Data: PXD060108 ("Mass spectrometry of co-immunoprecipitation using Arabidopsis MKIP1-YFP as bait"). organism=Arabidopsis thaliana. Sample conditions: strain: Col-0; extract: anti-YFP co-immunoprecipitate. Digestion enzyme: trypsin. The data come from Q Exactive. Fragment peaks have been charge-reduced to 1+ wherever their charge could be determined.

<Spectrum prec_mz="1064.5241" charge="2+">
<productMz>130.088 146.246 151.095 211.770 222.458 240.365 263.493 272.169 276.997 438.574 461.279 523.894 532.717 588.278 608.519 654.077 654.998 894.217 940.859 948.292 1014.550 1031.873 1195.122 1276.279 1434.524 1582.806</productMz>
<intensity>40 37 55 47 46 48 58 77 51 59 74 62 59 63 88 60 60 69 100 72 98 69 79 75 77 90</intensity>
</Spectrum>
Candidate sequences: {"TEDISPGDVEATTGQEIIPR": "60%"}
Observed mass: 2127.034 Da
Matched peaks: 1014.55 (y9), 1582.81 (y15), 272.17 (y2)